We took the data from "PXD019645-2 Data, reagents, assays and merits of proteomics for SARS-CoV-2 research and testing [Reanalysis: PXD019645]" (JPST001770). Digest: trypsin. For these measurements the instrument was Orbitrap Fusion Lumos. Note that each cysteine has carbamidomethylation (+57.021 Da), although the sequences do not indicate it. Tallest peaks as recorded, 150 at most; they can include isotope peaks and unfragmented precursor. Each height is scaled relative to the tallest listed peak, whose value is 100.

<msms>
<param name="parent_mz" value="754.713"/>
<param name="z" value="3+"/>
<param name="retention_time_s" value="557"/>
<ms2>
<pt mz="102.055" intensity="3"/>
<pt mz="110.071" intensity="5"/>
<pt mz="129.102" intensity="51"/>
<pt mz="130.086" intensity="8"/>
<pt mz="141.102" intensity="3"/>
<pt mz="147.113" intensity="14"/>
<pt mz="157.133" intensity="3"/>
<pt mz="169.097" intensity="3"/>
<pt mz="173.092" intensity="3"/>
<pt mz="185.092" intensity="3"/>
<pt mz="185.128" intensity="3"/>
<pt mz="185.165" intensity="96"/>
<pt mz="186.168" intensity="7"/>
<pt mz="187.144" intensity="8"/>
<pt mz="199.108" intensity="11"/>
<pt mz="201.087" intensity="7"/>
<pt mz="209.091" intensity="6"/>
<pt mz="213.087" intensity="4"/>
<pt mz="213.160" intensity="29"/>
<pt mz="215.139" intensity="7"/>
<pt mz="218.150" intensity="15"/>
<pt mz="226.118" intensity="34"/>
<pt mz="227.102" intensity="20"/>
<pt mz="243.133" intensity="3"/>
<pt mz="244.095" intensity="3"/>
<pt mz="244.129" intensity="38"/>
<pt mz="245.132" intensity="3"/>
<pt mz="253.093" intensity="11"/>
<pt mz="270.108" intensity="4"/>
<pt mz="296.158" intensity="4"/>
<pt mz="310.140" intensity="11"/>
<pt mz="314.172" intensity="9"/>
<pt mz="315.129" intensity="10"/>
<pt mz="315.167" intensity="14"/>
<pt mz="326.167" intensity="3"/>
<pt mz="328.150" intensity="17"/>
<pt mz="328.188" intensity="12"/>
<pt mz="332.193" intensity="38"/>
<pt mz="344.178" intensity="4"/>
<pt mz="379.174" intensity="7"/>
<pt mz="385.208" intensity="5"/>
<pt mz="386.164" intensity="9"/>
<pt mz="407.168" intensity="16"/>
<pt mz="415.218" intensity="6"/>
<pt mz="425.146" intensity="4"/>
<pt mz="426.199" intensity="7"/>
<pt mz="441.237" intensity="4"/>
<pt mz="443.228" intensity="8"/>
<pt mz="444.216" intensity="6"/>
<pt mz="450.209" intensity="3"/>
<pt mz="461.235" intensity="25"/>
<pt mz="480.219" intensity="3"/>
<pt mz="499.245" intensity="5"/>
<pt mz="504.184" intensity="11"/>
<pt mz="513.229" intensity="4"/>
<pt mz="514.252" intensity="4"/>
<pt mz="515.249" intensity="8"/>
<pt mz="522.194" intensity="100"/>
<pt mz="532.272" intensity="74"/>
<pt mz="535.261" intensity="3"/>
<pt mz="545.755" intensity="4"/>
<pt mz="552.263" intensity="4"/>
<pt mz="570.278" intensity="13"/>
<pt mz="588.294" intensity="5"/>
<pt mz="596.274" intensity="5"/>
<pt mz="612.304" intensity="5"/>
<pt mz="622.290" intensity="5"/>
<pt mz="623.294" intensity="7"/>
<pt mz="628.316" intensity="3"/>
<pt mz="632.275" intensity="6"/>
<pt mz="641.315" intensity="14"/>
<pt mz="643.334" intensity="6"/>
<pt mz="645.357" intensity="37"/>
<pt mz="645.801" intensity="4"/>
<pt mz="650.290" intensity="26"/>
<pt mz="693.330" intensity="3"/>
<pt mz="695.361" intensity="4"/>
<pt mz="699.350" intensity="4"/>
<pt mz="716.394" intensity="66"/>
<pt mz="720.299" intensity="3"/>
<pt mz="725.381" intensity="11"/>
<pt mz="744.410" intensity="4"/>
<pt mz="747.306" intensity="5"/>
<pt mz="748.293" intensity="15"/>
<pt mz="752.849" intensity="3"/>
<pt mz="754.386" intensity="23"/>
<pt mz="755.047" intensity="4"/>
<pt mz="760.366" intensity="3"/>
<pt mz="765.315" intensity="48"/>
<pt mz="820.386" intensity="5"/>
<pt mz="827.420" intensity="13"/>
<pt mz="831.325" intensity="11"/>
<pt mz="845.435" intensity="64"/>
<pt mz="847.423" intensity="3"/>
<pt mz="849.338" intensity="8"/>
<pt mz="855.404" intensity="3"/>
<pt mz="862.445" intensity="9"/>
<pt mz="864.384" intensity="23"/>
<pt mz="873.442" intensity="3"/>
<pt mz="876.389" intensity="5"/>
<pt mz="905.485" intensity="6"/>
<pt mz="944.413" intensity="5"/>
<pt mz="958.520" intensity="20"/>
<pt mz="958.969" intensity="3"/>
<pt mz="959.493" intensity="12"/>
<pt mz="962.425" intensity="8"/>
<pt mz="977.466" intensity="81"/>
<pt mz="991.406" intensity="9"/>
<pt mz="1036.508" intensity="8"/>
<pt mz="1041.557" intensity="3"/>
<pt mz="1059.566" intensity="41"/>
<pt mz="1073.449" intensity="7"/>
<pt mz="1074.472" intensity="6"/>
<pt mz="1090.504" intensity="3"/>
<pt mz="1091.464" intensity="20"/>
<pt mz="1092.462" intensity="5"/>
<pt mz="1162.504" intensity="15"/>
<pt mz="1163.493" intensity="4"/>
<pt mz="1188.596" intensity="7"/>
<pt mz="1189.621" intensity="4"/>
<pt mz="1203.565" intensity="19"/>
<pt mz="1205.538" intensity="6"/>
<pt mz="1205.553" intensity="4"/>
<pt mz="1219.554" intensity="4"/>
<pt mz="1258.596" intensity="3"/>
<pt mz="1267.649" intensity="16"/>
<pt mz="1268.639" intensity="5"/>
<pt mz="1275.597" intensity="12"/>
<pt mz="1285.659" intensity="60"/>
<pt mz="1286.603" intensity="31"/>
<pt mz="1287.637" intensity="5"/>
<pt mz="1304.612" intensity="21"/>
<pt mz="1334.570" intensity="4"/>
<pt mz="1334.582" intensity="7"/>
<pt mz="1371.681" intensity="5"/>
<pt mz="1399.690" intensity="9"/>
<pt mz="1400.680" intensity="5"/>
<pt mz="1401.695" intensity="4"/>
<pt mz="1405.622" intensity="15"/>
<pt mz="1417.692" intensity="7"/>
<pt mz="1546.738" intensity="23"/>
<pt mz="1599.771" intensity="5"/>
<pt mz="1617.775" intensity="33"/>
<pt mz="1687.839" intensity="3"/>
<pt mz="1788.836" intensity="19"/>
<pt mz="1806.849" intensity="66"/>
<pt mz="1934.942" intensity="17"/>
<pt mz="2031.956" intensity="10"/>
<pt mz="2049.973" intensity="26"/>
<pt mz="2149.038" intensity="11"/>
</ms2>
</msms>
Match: IVDKPGDHDPETLEAIAENAK (confident)
Modifications: none | Molecular formula: C97H156N26O36 | Explained intensity: 73% | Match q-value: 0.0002 | Order taken from the database: G6-D7, P10-E11
Interpreted peaks: immonium E (102.06) | immonium H (110.07) | y(1)-H2O (129.10) | y(1)-NH3 (130.09) | y(1) (147.11) | int(AI-CO) (157.13) | int(EA-CO) (173.09) | int(DP-CO) (185.09) | int(AI) (185.13) | a(2) (185.17) | a(2) iso1 (186.17) | int(TL-CO) (187.14) | int(PE-CO) (199.11) | int(EA) (201.09) | int(PE-H2O) (209.09) | int(DP) (213.09) | b(2) (213.16) | int(TL) (215.14) | y(2) (218.15) | int(PE) (227.10) | int(LE) (243.13) | int(EN) (244.10) | int(DK) (244.13) | int(DK) iso1 (245.13) | int(DH) (253.09) | int(PGD) (270.11) | int(LEA-H2O) (296.16) | int(PET-H2O) (310.14) | int(LEA) (314.17) | int(AEN) (315.13) | y(3)-NH3 (315.17) | int(PET) (328.15) | b(3) (328.19) | y(3) (332.19) | int(ETL) (344.18) | int(EAIA) (385.21) | int(AENA) (386.16) | int(PGDH) (407.17) | int(TLEA) (415.22) | int(PETL) (441.24) | y(4)-H2O (443.23) | y(4) (461.24) | y(5)-NH3 (515.25) | int(PGDHD) (522.19) | y(5) (532.27) | int(PETLE) (570.28) | int(PETLEA) (641.32) | y(12)^2+ (643.33) | y(6) (645.36) | y(7) (716.39) | b(7) (725.38) | y(14)-H2O^2+ (760.37) | y(8)-H2O (827.42) | y(8) (845.44) | y(16)^2+ (855.40) | b(8) (862.45) | y(9) (958.52) | y(18)-H2O^2+ (958.97) | b(9) (977.47) | y(10)-H2O (1041.56) | y(10) (1059.57) | b(11) (1203.57) | y(12)-H2O (1267.65) | y(12) (1285.66) | b(12)-H2O (1286.60) | b(12) (1304.61) | b(13)-H2O (1399.69) | b(13) (1417.69) | b(14) (1546.74) | b(15)-H2O (1599.77) | b(15) (1617.78) | y(17)-H2O (1788.84) | y(17) (1806.85) | y(18) (1934.94) | y(19)-H2O (2031.96) | y(19) (2049.97) | y(20) (2149.04)